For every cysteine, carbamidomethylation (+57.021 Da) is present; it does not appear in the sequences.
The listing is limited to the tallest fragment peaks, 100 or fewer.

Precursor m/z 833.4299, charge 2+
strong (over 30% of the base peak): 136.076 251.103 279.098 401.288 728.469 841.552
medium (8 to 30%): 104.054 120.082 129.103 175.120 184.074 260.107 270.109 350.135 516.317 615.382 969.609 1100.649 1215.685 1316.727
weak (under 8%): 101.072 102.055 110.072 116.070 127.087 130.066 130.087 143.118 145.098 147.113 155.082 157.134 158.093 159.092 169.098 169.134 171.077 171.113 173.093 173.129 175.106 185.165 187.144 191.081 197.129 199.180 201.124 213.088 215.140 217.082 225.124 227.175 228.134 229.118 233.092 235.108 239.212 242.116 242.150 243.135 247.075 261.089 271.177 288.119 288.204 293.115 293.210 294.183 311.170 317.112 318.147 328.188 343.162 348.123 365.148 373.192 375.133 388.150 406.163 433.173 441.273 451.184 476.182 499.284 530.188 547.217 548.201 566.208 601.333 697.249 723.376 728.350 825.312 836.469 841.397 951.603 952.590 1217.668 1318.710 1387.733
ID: DYATDMQIIVDLLR
Probability: 99%
Could also be: none close
Mods: none
Elemental formula: C73H120N18O24S
Monoisotopic mass: 1664.8444 Da
Precursor error: +0.5 ppm
Backbone bonds with an ion: 12 of 13
Species: Neurospora crassa
Precursor neutral mass: 1664.845 Da
Order taken from the database: D1-Y2
Ions assigned: 251.10 a2 | 279.10 b2 | 728.47 y6 | 841.55 y7 | 401.29 y3 | 136.08 imm(Y) | 175.12 y1 | 615.38 y5 | 969.61 y8 | 1215.69 y10 | 350.14 b3 | 1100.65 y9 | 1316.73 y11 | 516.32 y4 | 260.11 int(MQ) | 270.11 int(ATD-H2O) | 104.05 imm(M) | 952.59 y8-NH3 | 173.09 int(AT) | 288.20 y2 | 288.12 int(ATD) | 375.13 int(DMQ) | 433.17 b4-H2O | 328.19 int(IVD) | 217.08 int(TD) | 242.15 int(QI) | 548.20 b5-H2O | 155.08 int(AT-H2O) | 227.18 int(II) | 441.27 int(IIVD) | 101.07 imm(Q) | 235.11 int(YA) | 158.09 y1-NH3 | 451.18 b4 | 201.12 int(DL-CO) | 145.10 int(AT-CO) | 247.08 int(DM) | 373.19 int(MQI) | 271.18 y2-NH3 | 348.12 int(TDM) | 476.18 int(TDMQ) | 566.21 b5 | 229.12 int(DL) | 199.18 int(II-CO) | 951.60 y8-H2O | 499.28 y4-NH3 | 825.31 b7 | 697.25 b6 | 261.09 b2-H2O

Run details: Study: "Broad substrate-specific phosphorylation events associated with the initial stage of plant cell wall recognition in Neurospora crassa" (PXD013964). The origin of the sample is Neurospora crassa. Sample conditions: strain: FGSC 2489; genotype: wild type; medium: Vogel's salts, pre-grown on 2% sucrose; treatment: cellobiose; dose: 0.5%; time: 2 minute. The protease here was trypsin. Analysis was carried out on Q Exactive.